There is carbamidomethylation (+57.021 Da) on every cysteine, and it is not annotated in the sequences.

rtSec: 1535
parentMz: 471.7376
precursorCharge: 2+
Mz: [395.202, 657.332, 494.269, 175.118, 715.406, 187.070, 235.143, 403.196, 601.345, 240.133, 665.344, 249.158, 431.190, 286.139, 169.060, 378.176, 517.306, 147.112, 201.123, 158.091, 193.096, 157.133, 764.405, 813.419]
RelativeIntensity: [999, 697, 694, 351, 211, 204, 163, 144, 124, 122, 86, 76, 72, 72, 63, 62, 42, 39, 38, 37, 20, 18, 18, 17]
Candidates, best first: {"EGVYVGYR": "very high, 99%"}
Modified residues: none
Formula: C43H63N11O13
Monoisotopic mass: 941.4607 Da
Precursor error: -0.0 ppm
Matched intensity: 75%
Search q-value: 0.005
Precursor neutral mass: 941.461 Da
Stretches of unproven order: G6-Y7
Labelled peaks:
| m/z | ion |
|---|---|
| 158.091 | y1-NH3 |
| 169.060 | b2-H2O |
| 175.118 | y1 |
| 187.070 | b2 |
| 286.139 | b3 |
| 378.176 | y3-NH3 |
| 395.202 | y3 |
| 431.190 | b4-H2O |
| 494.269 | y4 |
| 657.332 | y5 |
| 813.419 | y7 |

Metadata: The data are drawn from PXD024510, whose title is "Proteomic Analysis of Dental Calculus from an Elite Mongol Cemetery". Experimental condition: organism: Homo sapiens; material: dental calculus (archaeological); extract: SP3 protein extraction, trypsin digest. The sample was digested using trypsin. Spectra from Q Exactive.